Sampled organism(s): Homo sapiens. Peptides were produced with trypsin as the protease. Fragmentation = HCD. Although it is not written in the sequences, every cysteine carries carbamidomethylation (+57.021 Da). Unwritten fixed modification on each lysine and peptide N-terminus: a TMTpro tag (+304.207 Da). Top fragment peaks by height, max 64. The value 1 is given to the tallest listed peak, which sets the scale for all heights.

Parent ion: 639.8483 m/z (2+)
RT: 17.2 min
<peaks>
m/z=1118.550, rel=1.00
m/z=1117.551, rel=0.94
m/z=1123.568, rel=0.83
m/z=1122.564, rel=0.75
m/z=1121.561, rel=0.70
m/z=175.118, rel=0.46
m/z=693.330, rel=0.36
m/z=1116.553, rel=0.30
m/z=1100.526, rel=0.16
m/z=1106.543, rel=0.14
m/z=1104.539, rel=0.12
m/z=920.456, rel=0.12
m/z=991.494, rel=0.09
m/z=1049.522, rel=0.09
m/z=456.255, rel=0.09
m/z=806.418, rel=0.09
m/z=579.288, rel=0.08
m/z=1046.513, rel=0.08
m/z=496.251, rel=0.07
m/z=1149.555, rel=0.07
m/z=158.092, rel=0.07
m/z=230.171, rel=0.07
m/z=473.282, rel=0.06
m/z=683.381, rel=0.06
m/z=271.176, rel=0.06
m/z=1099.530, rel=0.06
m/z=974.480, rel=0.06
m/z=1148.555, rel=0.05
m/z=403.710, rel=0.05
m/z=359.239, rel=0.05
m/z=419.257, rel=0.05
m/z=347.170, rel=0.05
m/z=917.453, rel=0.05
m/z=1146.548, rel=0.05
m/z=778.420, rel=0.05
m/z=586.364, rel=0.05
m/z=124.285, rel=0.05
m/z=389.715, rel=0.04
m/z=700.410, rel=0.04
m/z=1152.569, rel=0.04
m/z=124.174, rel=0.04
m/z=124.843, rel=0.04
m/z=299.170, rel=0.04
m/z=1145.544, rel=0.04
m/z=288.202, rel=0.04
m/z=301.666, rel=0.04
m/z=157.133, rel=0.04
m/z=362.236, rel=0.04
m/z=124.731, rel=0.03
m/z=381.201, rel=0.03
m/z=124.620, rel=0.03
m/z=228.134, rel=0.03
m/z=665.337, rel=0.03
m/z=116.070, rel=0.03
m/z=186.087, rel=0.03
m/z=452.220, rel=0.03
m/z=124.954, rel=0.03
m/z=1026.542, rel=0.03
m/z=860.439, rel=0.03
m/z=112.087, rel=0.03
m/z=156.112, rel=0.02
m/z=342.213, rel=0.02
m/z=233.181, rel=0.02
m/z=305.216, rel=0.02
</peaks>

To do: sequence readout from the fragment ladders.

The uncharged mass of the precursor at m/z 639.8483 (2+) is 1277.682 Da.

Starting from water plus a proton (19.018), the y series reads from the C-terminus:
y1 175.118: +156.100 = R
y2 288.202: +113.084 = L/I
y3 359.239: +71.037 = A
y4 473.282: +114.043 = N
y5 586.364: +113.082 = L/I
y6 700.410: +114.046 = N
y7 860.439: +160.029 = C(+57.02)
y8 917.453: +57.014 = G
Subtracting the last y ion from MH+: 361.24 = G with the terminal +304.21

The b series goes from the N-terminus, and its starting value is a proton (1.007):
b1 362.236: +361.229 = G with the terminal +304.21
b2 419.257: +57.021 = G
b3 579.288: +160.031 = C(+57.02)
b4 693.330: +114.042 = N
b5 806.418: +113.088 = L/I
b6 920.456: +114.038 = N
b7 991.494: +71.038 = A
From: last b ion; to: whole peptide (MH+ - H2O); difference: 269.18 = a gap, perhaps L/I + R

Matched peptide: GGCNINAIR. Calculated mass: 1277.683 Da. The mass differences alone cannot distinguish L from I.

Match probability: 99%
Ions assigned: imm R-NH3 at 112.087; y1-NH3 at 158.092; y1 at 175.118; y2-NH3 at 271.176; y2 at 288.202; internal-INA at 299.170; cleaved tag at 305.216; y3-NH3 at 342.213; y3 at 359.239; b1 at 362.236; b2 at 419.257; y4-NH3 at 456.255; y4 at 473.282; b3 at 579.288; y5 at 586.364; a4 at 665.337; y6-NH3 at 683.381; b4 at 693.330; y6 at 700.410; a5 at 778.420; b5 at 806.418; y7 at 860.439; y8 at 917.453; b6 at 920.456; b7 at 991.494